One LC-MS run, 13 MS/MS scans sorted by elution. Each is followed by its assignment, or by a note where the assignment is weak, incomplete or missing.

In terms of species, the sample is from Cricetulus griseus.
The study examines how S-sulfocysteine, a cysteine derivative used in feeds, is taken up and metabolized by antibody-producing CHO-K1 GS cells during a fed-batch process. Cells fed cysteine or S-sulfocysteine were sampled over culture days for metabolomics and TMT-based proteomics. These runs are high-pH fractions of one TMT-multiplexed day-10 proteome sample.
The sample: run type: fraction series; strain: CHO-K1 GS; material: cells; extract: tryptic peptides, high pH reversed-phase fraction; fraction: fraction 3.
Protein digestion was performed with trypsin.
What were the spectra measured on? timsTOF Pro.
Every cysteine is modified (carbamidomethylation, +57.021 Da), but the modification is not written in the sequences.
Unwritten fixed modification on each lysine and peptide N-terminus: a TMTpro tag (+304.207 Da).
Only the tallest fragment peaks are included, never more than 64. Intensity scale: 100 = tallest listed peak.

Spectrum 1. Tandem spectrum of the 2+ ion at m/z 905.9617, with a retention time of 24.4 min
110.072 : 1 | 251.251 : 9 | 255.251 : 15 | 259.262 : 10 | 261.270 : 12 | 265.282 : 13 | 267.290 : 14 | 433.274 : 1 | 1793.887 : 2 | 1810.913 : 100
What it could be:
  QHYNCEHSK | 0.60
Measured neutral mass: 1809.909 Da
Interpreted peaks: precursor = 1810.913, immonium H = 110.072, b1 = 433.274

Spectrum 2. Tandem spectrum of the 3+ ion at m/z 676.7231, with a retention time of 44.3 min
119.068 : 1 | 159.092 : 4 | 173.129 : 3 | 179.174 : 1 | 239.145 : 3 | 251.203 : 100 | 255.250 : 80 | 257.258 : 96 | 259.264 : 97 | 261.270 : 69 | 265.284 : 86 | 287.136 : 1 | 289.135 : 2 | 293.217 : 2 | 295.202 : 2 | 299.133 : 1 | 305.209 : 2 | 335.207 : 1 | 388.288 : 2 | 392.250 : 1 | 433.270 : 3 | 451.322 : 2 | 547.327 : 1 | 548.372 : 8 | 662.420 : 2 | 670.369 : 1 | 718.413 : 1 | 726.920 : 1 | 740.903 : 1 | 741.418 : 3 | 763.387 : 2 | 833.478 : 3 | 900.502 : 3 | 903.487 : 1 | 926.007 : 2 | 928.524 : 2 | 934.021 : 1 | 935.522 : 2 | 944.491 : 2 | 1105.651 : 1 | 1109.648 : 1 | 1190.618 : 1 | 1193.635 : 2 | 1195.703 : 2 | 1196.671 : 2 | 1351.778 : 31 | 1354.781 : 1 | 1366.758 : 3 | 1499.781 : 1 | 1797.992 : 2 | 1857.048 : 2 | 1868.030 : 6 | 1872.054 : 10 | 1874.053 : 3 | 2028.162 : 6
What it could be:
  QNTDKGNNPK | 0.90
Molecular formula: C68[13C]21H149N19[15N]6O27
Monoisotopic mass: 2027.1581 Da
Share of listed intensity explained: 5%
Measured neutral mass: 2027.147 Da
Order not shown by the fragments: T3-D4, G6-N7
Interpreted peaks: y2 = 548.372, precursor = 2028.162, y8++ = 741.418, b1 = 433.270, y5 = 833.478, b7 = 1366.758, b5 = 1195.703, b4 = 763.387, y1 = 451.322, y3 = 662.420, b8++ = 740.903

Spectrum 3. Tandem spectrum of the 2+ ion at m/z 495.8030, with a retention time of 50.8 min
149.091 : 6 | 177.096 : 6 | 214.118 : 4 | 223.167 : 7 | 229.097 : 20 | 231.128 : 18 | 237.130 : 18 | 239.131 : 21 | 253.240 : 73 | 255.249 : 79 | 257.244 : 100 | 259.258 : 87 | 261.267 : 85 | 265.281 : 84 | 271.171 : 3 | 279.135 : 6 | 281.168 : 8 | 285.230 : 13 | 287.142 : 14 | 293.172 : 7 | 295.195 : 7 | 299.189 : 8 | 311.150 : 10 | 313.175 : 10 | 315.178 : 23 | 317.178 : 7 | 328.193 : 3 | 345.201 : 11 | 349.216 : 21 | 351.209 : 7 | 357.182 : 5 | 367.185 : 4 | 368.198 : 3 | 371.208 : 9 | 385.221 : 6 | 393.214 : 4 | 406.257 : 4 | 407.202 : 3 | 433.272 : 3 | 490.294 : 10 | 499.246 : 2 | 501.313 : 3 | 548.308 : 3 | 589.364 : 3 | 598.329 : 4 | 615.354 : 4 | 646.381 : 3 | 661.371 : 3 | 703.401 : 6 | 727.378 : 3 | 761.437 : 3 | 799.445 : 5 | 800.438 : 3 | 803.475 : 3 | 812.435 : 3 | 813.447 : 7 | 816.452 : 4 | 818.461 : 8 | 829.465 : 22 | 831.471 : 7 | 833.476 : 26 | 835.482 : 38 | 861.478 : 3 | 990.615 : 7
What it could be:
  AGGVGGLR | 0.90
Molecular formula: C36[13C]7H76N12[15N]2O12
Monoisotopic mass: 989.5943 Da
Share of listed intensity explained: 5%
Measured neutral mass: 989.591 Da
Order not shown by the fragments: L7-R8
Interpreted peaks: b3 = 490.294, y4-NH3 = 385.221, b6 = 703.401, y7 = 615.354, y7-NH3 = 598.329, y5 = 501.313, b5 = 646.381, y3-NH3 = 328.193, b2 = 433.272, b4 = 589.364

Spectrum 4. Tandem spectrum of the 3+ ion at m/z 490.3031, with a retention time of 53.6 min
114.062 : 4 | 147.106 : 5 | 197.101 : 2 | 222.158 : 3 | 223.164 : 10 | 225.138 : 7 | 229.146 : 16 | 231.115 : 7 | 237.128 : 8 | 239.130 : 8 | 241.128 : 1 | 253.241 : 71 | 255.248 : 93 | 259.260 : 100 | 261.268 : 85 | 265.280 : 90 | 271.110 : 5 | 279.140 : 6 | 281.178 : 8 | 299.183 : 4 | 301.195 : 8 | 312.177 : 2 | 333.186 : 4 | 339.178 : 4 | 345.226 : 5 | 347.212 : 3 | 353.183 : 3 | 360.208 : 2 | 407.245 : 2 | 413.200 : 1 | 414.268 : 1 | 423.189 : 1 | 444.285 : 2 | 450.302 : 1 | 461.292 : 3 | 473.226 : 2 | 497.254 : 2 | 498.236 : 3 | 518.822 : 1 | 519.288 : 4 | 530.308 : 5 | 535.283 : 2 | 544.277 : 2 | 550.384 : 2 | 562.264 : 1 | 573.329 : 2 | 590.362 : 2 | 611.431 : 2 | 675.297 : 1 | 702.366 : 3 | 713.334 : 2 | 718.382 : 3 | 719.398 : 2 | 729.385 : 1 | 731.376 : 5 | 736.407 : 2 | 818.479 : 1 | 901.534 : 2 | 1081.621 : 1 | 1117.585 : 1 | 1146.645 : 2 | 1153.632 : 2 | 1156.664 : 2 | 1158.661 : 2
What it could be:
  REEVTVK | 0.85
Molecular formula: C52[13C]14H115N13[15N]4O19
Monoisotopic mass: 1467.8906 Da
Share of listed intensity explained: 2%
Measured neutral mass: 1467.887 Da
Order not shown by the fragments: R1-E2, V6-K7
Interpreted peaks: b3-NH3 = 702.366, b2-NH3 = 573.329, b3++ = 360.208, y2 = 550.384, b2 = 590.362, b3 = 719.398, b4 = 818.479

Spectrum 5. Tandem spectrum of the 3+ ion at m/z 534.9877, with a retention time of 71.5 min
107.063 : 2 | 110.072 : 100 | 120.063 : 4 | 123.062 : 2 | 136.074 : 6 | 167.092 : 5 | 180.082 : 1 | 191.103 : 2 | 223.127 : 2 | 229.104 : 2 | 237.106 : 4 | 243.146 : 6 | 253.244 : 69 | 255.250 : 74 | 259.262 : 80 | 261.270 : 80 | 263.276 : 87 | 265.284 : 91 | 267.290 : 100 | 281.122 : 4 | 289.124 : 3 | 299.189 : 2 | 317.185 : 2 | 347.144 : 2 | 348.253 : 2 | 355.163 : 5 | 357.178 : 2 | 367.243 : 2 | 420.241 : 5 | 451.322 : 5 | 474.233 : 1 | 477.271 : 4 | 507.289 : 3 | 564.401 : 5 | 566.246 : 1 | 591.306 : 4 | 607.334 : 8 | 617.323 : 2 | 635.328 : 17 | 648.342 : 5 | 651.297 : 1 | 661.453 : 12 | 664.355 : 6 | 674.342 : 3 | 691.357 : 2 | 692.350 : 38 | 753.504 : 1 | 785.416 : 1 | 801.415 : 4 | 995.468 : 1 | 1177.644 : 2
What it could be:
  DGGTGHIPLK | 0.99
Molecular formula: C59[13C]14H121N15[15N]4O20
Monoisotopic mass: 1601.9386 Da
Share of listed intensity explained: 23%
Measured neutral mass: 1601.941 Da
Order not shown by the fragments: G2-T4, H6-I7
Interpreted peaks: immonium H = 110.072, b5 = 692.350, b4 = 635.328, y3 = 661.453, a4 = 607.334, a5 = 664.355, y2 = 564.401, b1 = 420.241, y1 = 451.322, b5-H2O = 674.342, b4-H2O = 617.323

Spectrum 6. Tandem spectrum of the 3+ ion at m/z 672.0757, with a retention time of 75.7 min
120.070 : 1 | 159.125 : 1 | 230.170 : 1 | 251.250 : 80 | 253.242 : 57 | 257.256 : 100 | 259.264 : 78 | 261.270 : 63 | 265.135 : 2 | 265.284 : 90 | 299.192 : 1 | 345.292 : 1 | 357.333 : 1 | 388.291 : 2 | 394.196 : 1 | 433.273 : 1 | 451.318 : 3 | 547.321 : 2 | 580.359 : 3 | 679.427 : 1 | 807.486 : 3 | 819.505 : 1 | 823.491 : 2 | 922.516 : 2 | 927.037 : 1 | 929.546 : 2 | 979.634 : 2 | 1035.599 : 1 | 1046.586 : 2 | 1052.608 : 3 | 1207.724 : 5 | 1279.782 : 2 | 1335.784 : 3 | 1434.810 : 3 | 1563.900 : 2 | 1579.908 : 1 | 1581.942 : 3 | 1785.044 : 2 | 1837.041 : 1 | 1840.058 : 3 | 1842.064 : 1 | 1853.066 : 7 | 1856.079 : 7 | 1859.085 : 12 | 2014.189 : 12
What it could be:
  QNKLDQVEK | 0.90
Molecular formula: C70[13C]21H155N17[15N]6O26
Monoisotopic mass: 2013.2040 Da
Share of listed intensity explained: 5%
Measured neutral mass: 2013.205 Da
Order not shown by the fragments: none
Interpreted peaks: b5 = 1207.724, y2 = 580.359, y4 = 807.486, y8 = 1581.942, b6 = 1335.784, y1 = 451.318, y5 = 922.516, b2 = 547.321, b8 = 1563.900, y3 = 679.427, b1 = 433.273, y6 = 1035.599

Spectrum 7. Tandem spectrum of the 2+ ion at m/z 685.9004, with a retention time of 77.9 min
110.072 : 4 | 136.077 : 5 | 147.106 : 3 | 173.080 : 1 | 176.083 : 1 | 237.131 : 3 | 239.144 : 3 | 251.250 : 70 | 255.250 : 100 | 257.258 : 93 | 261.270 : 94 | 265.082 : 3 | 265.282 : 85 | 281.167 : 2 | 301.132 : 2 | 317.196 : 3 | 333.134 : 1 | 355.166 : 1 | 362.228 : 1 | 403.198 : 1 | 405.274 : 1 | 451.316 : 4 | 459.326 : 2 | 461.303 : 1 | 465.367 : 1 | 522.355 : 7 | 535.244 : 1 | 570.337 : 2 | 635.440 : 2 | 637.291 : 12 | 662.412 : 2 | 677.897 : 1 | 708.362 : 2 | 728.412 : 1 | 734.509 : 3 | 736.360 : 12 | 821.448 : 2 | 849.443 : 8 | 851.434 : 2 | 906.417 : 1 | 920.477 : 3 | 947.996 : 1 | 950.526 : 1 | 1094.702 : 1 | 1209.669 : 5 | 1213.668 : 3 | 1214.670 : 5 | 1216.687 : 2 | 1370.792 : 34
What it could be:
  GCDVLAK | 0.90
Molecular formula: C47[13C]14H105N11[15N]4O17S
Monoisotopic mass: 1369.7885 Da
Share of listed intensity explained: 15%
Measured neutral mass: 1369.786 Da
Order not shown by the fragments: G1-D3
Interpreted peaks: precursor = 1370.792, b4 = 736.360, b3 = 637.291, b5 = 849.443, y2 = 522.355, y1 = 451.316, y4 = 734.509, b6 = 920.477, y3 = 635.440, a5 = 821.448, a4 = 708.362

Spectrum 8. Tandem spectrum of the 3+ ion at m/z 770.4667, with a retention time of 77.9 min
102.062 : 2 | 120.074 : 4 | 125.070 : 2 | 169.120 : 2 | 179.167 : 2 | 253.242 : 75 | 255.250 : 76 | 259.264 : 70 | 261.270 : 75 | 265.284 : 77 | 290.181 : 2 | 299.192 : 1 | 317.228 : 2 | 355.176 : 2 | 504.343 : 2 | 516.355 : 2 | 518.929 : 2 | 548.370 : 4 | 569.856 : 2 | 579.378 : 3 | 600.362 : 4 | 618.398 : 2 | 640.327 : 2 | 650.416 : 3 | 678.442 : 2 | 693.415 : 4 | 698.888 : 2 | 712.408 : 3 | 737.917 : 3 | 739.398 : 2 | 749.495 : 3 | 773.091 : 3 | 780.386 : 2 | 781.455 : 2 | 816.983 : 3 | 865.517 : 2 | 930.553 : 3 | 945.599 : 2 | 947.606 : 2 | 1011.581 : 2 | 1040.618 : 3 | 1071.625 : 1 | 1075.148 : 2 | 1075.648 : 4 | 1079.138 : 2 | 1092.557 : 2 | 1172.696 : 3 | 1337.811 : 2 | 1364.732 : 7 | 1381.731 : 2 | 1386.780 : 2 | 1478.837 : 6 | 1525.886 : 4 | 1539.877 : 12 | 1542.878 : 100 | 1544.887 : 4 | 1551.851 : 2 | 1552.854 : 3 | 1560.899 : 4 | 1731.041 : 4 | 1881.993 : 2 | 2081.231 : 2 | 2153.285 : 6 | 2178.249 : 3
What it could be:
  ASTAAKPEPVAVQK | 0.90
Molecular formula: C85[13C]21H180N20[15N]6O29
Monoisotopic mass: 2308.3936 Da
Share of listed intensity explained: 3%
Measured neutral mass: 2308.378 Da
Order not shown by the fragments: A1-K6, P7-E8, P9-V10, Q13-K14
Interpreted peaks: b10 = 1560.899, b12 = 1731.041, y2 = 579.378, y4 = 749.495, y3 = 678.442, y6 = 945.599, b6++ = 569.856

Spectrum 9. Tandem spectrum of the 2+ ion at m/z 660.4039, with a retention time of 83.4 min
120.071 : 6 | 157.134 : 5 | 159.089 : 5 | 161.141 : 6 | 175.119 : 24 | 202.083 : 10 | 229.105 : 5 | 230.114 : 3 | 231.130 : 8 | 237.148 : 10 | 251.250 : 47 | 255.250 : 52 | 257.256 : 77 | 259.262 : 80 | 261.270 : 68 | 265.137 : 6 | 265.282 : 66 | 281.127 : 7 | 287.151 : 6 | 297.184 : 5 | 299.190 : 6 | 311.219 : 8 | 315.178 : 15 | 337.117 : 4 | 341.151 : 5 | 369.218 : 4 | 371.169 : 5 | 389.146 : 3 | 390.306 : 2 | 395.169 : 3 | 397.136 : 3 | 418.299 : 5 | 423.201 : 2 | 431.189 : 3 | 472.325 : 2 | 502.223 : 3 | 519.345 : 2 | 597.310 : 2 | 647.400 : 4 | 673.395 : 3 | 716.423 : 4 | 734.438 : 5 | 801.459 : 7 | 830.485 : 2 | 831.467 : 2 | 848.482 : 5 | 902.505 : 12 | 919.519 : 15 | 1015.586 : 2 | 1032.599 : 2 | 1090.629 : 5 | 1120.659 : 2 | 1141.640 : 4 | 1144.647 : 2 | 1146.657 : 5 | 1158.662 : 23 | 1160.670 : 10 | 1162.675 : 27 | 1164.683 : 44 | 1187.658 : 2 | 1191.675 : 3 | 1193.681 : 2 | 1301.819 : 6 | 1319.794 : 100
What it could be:
  ITQSNAILR | 0.60
  LTQSNAILR | 0.30
The sequence fits with Ile and with Leu.
Measured neutral mass: 1318.793 Da
Interpreted peaks, taking the likeliest candidate: precursor = 1319.794, y1 = 175.119, b6 = 919.519, y8 = 902.505, y7 = 801.459, b4 = 734.438, b5 = 848.482, b1 = 418.299, b3 = 647.400, b4-H2O = 716.423, y6 = 673.395, a1 = 390.306, b7 = 1032.599, y4 = 472.325, b2 = 519.345

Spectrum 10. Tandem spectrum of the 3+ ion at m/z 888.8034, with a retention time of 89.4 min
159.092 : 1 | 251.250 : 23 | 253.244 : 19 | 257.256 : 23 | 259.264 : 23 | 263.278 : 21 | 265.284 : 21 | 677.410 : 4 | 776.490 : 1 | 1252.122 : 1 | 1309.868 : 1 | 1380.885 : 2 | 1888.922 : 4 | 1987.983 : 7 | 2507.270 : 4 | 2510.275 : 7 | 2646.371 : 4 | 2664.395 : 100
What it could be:
  WQETCCDATKVPEK | 0.60
Measured neutral mass: 2663.388 Da
Interpreted peaks: precursor = 2664.395, b11 = 1987.983, y3 = 677.410, b10 = 1888.922, y7 = 1380.885, immonium W = 159.092, y4 = 776.490

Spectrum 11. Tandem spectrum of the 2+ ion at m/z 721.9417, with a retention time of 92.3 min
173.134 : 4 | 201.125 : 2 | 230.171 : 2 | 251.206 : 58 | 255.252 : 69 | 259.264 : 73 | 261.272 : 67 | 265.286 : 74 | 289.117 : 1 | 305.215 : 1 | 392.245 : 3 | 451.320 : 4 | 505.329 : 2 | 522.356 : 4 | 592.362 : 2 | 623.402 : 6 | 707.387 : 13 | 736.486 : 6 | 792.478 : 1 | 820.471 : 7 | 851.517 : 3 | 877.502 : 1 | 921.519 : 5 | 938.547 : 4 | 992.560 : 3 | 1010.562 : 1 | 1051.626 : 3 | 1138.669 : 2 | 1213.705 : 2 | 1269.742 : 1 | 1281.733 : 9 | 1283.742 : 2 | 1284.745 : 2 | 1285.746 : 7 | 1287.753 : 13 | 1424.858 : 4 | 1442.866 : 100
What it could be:
  SLSDITAK | 0.90
Molecular formula: C51[13C]14H113N11[15N]4O20
Monoisotopic mass: 1441.8637 Da
Share of listed intensity explained: 30%
Measured neutral mass: 1441.869 Da
Order not shown by the fragments: none
Interpreted peaks: precursor = 1442.866, b4 = 707.387, b5 = 820.471, y3 = 623.402, y4 = 736.486, b6 = 921.519, y1 = 451.320, y6 = 938.547, y2 = 522.356, b7 = 992.560, b1 = 392.245, y5 = 851.517, y7 = 1051.626, b2 = 505.329, b3 = 592.362, tag ion = 305.215, a5 = 792.478

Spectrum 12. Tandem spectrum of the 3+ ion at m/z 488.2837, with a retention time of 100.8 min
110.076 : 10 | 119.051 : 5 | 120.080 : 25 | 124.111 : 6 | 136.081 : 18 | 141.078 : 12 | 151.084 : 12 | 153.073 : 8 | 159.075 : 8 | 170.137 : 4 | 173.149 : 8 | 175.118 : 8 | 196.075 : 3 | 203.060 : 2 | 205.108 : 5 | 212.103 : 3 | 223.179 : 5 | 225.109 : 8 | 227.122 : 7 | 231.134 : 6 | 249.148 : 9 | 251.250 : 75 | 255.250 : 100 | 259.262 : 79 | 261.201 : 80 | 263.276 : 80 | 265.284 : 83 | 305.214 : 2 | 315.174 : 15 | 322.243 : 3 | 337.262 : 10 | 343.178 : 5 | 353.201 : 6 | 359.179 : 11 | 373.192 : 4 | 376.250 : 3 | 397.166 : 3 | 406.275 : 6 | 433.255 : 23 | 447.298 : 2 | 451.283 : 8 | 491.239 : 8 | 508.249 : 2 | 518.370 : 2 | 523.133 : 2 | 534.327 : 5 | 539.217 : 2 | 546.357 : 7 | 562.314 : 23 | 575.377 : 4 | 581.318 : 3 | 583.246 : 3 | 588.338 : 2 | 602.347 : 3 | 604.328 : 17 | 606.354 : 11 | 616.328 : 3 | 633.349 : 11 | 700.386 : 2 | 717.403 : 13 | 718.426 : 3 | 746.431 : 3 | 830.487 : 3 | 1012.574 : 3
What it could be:
  EQAIILMNAR | 0.90
Molecular formula: C57[13C]7H112N16[15N]2O18S
Monoisotopic mass: 1461.8298 Da
Share of listed intensity explained: 8%
Measured neutral mass: 1461.829 Da
Order not shown by the fragments: E1-Q2, M7-A9
Interpreted peaks: b2 = 562.314, y6 = 717.403, b3 = 633.349, y4 = 491.239, y1 = 175.118, y7 = 830.487, b4 = 746.431, b3-NH3 = 616.328, tag ion = 305.214

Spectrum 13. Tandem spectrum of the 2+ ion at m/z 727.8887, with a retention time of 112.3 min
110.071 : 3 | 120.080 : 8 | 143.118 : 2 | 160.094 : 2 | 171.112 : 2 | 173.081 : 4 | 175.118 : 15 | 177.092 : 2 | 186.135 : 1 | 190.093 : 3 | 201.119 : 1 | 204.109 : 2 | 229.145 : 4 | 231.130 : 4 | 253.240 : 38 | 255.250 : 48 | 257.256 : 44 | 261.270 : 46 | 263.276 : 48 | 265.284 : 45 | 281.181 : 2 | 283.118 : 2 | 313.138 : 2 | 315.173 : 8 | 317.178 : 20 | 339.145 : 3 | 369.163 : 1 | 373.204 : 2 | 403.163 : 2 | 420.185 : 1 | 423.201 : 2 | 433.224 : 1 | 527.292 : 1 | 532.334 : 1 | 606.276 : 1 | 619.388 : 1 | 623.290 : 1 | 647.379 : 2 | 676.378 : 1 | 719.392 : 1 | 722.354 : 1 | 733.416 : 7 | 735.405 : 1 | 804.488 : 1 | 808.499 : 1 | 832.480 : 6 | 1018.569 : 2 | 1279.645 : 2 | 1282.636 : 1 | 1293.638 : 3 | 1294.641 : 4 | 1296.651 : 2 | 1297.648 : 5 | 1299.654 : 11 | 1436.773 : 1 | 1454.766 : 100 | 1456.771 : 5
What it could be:
  GGLSNVWFDR | 0.90
Molecular formula: C60[13C]7H100N16[15N]2O18
Monoisotopic mass: 1453.7639 Da
Share of listed intensity explained: 27%
Measured neutral mass: 1453.763 Da
Order not shown by the fragments: G1-L3, S4-N5, F8-D9
Interpreted peaks: precursor = 1454.766, y1 = 175.118, immonium F = 120.080, b5 = 733.416, b6 = 832.480, b7 = 1018.569, a6 = 804.488, y4 = 623.290, y4-NH3 = 606.276, b3 = 532.334, y3-NH3 = 420.185, y5 = 722.354